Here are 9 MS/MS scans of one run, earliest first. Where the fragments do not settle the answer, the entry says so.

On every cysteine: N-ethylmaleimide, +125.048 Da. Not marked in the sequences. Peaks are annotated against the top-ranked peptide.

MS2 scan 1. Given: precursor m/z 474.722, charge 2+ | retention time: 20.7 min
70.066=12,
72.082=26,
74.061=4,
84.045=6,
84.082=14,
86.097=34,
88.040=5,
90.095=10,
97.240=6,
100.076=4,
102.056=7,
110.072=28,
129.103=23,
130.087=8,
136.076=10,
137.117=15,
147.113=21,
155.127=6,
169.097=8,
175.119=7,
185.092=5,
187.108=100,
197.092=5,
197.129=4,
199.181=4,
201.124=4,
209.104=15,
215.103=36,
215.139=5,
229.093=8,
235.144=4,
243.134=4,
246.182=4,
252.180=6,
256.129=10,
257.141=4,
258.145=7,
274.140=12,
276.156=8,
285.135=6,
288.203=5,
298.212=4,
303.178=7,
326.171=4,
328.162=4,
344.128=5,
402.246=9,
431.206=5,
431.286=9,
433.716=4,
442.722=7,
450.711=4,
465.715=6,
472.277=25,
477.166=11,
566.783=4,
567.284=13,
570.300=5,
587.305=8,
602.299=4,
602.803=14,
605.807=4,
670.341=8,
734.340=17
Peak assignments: 70.066 (imm(P)), 72.082 (imm(V)), 74.061 (imm(T)), 84.045 (imm(E-H2O)), 84.082 (imm(K-NH3)), 88.040 (imm(D)), 102.056 (imm(E)), 129.103 (y1-H2O), 130.087 (y1-NH3), 147.113 (y1), 187.108 (a2), 197.092 (b2-H2O), 197.129 (internal-PV), 215.103 (b2), 258.145 (y2-H2O), 276.156 (y2), 326.171 (internal-PVE), 344.128 (b3-H2O), 442.722 (p-CH4SO(2+)), 465.715 (p-H2O(2+)), 472.277 (y4), 477.166 (b4), 587.305 (y5), 670.341 (y6-CH4SO), 734.340 (y6)
Rank 1: [Delta:H(2)C(2)]-STM[Oxidation]DPVEK (likely, 65%); alternatively none of these (long shot, 35%)
Precursor neutral mass: 947.429 Da

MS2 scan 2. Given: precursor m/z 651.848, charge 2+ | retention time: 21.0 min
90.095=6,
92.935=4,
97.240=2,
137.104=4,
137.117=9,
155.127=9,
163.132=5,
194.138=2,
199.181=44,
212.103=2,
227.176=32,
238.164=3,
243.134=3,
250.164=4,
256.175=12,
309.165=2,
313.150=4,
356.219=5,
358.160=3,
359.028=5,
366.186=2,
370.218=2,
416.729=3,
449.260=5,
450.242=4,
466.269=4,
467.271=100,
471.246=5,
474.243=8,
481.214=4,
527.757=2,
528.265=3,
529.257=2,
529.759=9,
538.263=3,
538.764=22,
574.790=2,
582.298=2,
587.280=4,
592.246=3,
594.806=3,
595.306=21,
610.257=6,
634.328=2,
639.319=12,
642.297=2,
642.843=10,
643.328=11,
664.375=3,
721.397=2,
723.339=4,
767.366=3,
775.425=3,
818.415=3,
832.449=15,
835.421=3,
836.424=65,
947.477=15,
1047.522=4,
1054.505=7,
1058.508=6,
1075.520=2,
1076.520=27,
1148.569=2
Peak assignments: 137.117 (y1-H2O), 155.127 (y1), 194.138 (internal-GK[Label:13C(6)15N(2)]), 199.181 (a2), 212.103 (internal-PN), 227.176 (b2), 238.164 (y2-H2O), 243.134 (internal-LE), 256.175 (y2), 309.165 (internal-DGK[Label:13C(6)15N(2)]), 313.150 (internal-PNT), 356.219 (b3), 358.160 (internal-LED), 366.186 (internal-DGK[Label:13C(6)15N(2)]G), 370.218 (y3), 416.729 (y8(2+)), 449.260 (y4-H2O), 450.242 (y4-NH3), 467.271 (y4), 471.246 (b4), 474.243 (y9(2+)), 528.265 (b5), 529.759 (y10-H2O(2+)), 538.764 (y10(2+)), 574.790 (b11(2+)), 582.298 (y5), 595.306 (y11(2+)), 639.319 (y6), 642.843 (p-H2O(2+)), 643.328 (p-NH3(2+)), 664.375 (b6), 721.397 (b7), 775.425 (y7), 818.415 (b8-H2O), 832.449 (y8), 836.424 (b8), 947.477 (y9), 1047.522 (b10), 1058.508 (y10-H2O), 1076.520 (y10), 1148.569 (b11)
Rank 1: LLEDGK[Label:13C(6)15N(2)]GDPNTK[Label:13C(6)15N(2)] (near certain, 99%)
Modified residues: a heavy SILAC label on K6 and a heavy SILAC label on K12 | Cleavages seen: 11 of 11 | From protein: Brahma-associated protein of 60 kDa (Bap60, Q9VYG2) | Residues: 218-229 | Precursor neutral mass: 1301.681 Da | Residues whose order the peaks leave open: none

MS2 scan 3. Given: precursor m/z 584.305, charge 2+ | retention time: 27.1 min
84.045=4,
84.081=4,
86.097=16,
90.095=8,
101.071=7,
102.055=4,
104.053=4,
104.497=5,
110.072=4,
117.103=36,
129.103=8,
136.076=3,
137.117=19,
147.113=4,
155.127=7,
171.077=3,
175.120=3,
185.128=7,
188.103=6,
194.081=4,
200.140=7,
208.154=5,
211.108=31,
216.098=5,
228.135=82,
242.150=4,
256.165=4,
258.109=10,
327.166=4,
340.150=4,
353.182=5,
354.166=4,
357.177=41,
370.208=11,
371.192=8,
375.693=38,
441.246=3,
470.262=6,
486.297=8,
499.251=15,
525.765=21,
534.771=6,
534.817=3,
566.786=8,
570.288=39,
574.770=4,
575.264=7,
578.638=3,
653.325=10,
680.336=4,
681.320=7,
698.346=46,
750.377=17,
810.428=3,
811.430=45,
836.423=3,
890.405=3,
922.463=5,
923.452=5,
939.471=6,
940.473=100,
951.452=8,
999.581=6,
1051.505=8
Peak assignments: 84.045 (imm(E-H2O)), 86.097 (imm(L/I)), 101.071 (imm(Q)), 102.055 (imm(E)), 185.128 (y1), 200.140 (a2), 211.108 (b2-NH3), 228.135 (b2), 242.150 (internal-LQ), 256.165 (y2), 258.109 (internal-QE), 340.150 (b3-NH3), 353.182 (y3-NH3), 357.177 (b3), 370.208 (y3), 371.192 (internal-QEL), 470.262 (b4), 499.251 (y4), 525.765 (y9-H2O(2+)), 534.771 (y9(2+)), 570.288 (y5), 680.336 (y6-H2O), 681.320 (y6-NH3), 698.346 (y6), 811.430 (y7), 922.463 (y8-H2O), 923.452 (y8-NH3), 940.473 (y8), 1051.505 (y9-NH3)
Rank 1: VQELQAENAR[Label:13C(6)15N(4)] (near certain, 99%)
Modified residues: a heavy SILAC label on R10 | Cleavages seen: 9 of 9 | Precursor neutral mass: 1166.595 Da | Residues whose order the peaks leave open: none

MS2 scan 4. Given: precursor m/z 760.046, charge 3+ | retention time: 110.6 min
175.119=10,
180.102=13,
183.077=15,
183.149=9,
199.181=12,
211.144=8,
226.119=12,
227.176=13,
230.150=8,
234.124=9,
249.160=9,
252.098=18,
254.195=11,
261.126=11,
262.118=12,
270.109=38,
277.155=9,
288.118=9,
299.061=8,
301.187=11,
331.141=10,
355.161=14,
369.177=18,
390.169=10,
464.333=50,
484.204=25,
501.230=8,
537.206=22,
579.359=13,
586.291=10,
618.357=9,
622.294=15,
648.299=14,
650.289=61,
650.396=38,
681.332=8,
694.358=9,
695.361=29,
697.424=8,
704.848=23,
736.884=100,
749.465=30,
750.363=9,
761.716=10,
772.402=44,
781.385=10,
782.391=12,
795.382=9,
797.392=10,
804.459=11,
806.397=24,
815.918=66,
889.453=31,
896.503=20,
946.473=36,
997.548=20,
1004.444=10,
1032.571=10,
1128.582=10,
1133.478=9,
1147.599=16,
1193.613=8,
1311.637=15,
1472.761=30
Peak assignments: 175.119 (y1), 183.077 (b2-H2O), 234.124 (internal-NF-CO), 262.118 (internal-NF), 270.109 (b3-H2O), 288.118 (b3), 369.177 (b4-H2O), 484.204 (b5-NH3), 501.230 (b5), 618.357 (y5), 648.299 (b6), 736.884 (y13(2+)), 772.402 (y14(2+)), 804.459 (y7), 815.918 (y15(2+)), 889.453 (y16(2+)), 946.473 (y17(2+)), 1032.571 (y9), 1147.599 (y10), 1472.761 (y13)
Rank 1: [Acetyl]-ASSVNFSAPDLDVESVKESVR (very likely, 85%); alternatively none of these (long shot, 15%)
Modified residues: acetylation on the N-terminus | Cleavages seen: 11 of 20 | From protein: ADP-ribosylation factor GTPase activating protein 3, isoform H (ArfGAP3, A8JNX0) | Residues: 506-526 | Precursor neutral mass: 2277.116 Da | Residues whose order the peaks leave open: A1-S3, P9-L11, V13-E14, S15-V16, K17-V20

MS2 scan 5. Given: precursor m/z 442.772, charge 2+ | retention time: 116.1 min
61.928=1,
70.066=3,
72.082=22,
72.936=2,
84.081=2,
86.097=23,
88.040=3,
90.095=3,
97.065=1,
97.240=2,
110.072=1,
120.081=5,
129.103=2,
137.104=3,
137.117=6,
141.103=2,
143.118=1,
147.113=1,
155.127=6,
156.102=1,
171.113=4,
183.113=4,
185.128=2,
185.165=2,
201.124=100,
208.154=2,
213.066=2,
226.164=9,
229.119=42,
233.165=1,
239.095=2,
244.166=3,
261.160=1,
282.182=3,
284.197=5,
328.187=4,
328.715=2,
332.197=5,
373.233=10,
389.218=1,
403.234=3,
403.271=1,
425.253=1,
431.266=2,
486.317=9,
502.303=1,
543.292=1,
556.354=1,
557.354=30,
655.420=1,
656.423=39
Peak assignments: 72.082 (imm(V)), 86.097 (imm(L/I)), 88.040 (a1), 120.081 (imm(F)), 137.117 (y1-H2O), 143.118 (internal-VA-CO), 155.127 (y1), 171.113 (internal-VA), 185.128 (internal-AL), 201.124 (a2), 208.154 (y2-H2O), 226.164 (y2), 229.119 (b2), 233.165 (internal-LF-CO), 261.160 (internal-LF), 284.197 (internal-LVA), 328.187 (b3), 328.715 (y6(2+)), 332.197 (internal-ALF), 373.233 (y3), 403.234 (internal-ALFA), 431.266 (internal-VALF), 486.317 (y4), 557.354 (y5), 656.423 (y6)
Rank 1: DLVALFAK[Label:13C(6)15N(2)] (near certain, 99%)
Modified residues: a heavy SILAC label on K8 | Cleavages seen: 6 of 7 | From protein: DNA-binding protein modulo (mod, P13469) | Residues: 190-197 | Precursor neutral mass: 883.529 Da | Residues whose order the peaks leave open: D1-L2

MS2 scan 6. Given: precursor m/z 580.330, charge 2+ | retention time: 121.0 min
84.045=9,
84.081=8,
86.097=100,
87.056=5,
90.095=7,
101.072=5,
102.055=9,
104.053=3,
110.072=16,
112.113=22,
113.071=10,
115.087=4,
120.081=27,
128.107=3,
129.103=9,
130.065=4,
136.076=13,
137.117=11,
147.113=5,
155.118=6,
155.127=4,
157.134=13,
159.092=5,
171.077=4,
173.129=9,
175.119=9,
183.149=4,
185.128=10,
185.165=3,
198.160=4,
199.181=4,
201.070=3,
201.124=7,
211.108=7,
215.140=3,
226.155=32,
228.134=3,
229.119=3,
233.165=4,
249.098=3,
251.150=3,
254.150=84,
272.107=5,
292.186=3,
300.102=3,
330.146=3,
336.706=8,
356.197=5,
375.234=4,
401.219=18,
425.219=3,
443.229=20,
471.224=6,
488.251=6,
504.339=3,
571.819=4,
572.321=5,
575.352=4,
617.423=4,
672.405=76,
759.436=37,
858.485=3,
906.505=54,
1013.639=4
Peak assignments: 86.097 (imm(L/I)), 87.056 (imm(N)), 112.113 (a1), 120.081 (imm(F)), 173.129 (internal-SI-CO), 175.119 (y1), 201.124 (internal-SI), 226.155 (a2), 254.150 (b2), 336.706 (y6(2+)), 375.234 (y3), 401.219 (b3), 471.224 (b4-NH3), 488.251 (b4), 571.819 (p-NH3(2+)), 572.321 (p-NH3(2+) 13C), 575.352 (y5), 672.405 (y6), 759.436 (y7), 906.505 (y8)
Rank 1: [Delta:H(2)C(2)]-INFSPSISLR (very likely, 85%); alternatively none of these (long shot, 15%)
Modified residues: an acetaldehyde adduct on the N-terminus | Cleavages seen: 6 of 9 | From protein: Nucleosomal histone kinase 1 (ball, Q7KRY6) | Residues: 480-489 | Precursor neutral mass: 1158.645 Da | Residues whose order the peaks leave open: I1-N2, S6-I7, S8-L9

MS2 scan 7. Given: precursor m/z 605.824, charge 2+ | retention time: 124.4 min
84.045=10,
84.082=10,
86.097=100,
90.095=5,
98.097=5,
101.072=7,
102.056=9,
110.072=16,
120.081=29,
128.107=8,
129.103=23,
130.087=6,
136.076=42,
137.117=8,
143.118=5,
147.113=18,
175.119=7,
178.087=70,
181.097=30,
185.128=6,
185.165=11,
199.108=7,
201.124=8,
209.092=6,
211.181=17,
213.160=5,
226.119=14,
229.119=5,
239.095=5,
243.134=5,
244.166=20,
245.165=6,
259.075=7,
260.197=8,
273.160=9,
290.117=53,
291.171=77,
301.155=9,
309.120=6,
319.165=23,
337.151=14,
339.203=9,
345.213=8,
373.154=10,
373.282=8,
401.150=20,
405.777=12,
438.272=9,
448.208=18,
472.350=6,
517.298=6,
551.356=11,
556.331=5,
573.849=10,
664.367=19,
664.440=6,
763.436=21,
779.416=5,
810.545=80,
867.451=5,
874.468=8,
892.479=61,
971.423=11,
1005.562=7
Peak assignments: 84.045 (imm(E-H2O)), 84.082 (imm(K-NH3)), 86.097 (imm(L/I)), 102.056 (imm(E)), 120.081 (imm(F)), 129.103 (y1-H2O), 130.087 (y1-NH3), 136.076 (imm(Y)), 147.113 (y1), 178.087 (a1), 181.097 (internal-TP-H2O), 199.108 (internal-TP), 201.124 (internal-EV-CO), 229.119 (internal-EV), 243.134 (internal-IE), 244.166 (y2), 291.171 (a2), 301.155 (b2-H2O), 319.165 (b2), 345.213 (y3), 448.208 (b3), 517.298 (y5), 664.367 (y6), 763.436 (y7), 874.468 (y8-H2O), 892.479 (y8), 1005.562 (y9)
Rank 1: [Acetyl]-YIEVFTATPK (likely, 70%); alternatively none of these (long shot, 30%)
Precursor neutral mass: 1209.633 Da

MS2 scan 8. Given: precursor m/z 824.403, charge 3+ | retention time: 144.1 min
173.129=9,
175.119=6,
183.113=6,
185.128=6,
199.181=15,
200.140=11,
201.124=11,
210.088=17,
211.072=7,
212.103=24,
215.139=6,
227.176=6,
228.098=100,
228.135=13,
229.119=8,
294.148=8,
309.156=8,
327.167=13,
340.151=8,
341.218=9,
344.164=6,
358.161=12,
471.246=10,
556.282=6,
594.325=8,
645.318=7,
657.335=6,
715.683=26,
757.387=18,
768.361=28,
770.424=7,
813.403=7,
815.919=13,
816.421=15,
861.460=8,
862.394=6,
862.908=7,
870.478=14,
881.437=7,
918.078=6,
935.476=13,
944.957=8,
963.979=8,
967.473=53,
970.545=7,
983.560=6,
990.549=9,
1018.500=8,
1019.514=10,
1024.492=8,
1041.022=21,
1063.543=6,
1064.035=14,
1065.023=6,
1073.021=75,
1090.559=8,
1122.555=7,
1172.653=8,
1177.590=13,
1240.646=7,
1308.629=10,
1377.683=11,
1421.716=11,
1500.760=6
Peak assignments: 200.140 (internal-QV-CO), 201.124 (internal-EV-CO), 210.088 (b2-H2O), 211.072 (b2-NH3), 212.103 (internal-PN), 228.098 (b2), 228.135 (internal-QV), 229.119 (internal-EV), 294.148 (y2), 309.156 (b3-H2O), 327.167 (b3), 556.282 (y4), 715.683 (y18(3+)), 768.361 (y6), 881.437 (y7), 935.476 (y16-CH4SO(2+)), 967.473 (y16(2+)), 1018.500 (y8), 1024.492 (y17(2+)), 1041.022 (y18-CH4SO(2+)), 1073.021 (y18(2+)), 1090.559 (y19-CH4SO(2+)), 1122.555 (y19(2+)), 1177.590 (y20-H2O(2+))
Rank 1: [Acetyl]-GQVPNPIQDFSEVHLPDYVM[Oxidation]K (likely, 65%); alternatively none of these (long shot, 35%)
Precursor neutral mass: 2470.187 Da

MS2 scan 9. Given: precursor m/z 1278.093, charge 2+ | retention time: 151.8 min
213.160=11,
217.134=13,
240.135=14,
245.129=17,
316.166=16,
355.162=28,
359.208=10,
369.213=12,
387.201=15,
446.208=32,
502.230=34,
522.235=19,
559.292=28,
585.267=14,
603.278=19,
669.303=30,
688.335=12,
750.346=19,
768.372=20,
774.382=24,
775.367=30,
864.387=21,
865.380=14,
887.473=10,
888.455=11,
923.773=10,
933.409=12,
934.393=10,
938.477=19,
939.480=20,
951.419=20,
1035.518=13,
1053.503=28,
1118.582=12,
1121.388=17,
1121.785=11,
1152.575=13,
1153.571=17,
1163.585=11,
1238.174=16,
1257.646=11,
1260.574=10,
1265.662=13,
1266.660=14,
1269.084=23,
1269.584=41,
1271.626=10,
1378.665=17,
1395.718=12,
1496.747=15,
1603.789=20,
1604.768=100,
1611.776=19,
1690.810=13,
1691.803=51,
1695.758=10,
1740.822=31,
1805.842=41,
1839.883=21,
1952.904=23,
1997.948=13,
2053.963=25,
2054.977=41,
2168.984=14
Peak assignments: 217.134 (a2), 240.135 (internal-PAA), 245.129 (b2), 316.166 (b3), 355.162 (internal-PAAD), 359.208 (a4), 387.201 (b4), 446.208 (y3), 502.230 (b5), 559.292 (y4), 585.267 (b6-H2O), 603.278 (b6), 688.335 (y5), 750.346 (b7), 775.367 (y6), 864.387 (b8), 888.455 (y7), 933.409 (b9-H2O), 934.393 (b9-NH3), 951.419 (b9), 1035.518 (y8), 1163.585 (y9), 1269.084 (p-H2O(2+)), 1269.584 (p-NH3(2+)), 1378.665 (y11), 1604.768 (y13), 1691.803 (y14), 1805.842 (y15), 1952.904 (y16), 2053.963 (y17), 2054.977 (y17 13C), 2168.984 (y18)
Rank 1: FPAADTFNSPETNQFLSQ[Deamidated]LCAK (near certain, 99%)
Modified residues: deamidation on Q18 | Cleavages seen: 16 of 21 | Precursor neutral mass: 2554.171 Da | Residues whose order the peaks leave open: F1-P2, P10-E11, T12-N13, C20-K22

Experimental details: In terms of species, the sample is from Drosophila melanogaster. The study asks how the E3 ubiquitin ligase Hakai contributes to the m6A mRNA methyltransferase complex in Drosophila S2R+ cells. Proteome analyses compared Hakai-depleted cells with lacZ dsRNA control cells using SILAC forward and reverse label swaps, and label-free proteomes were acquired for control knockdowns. Recorded for this sample: strain: S2R+; material: cells; silac mix: Hakai knockdown (heavy) vs lacZ control knockdown (light), forward. The protein sample was treated with trypsin for digestion. Precursors were fragmented using HCD; instrument: Q Exactive Plus.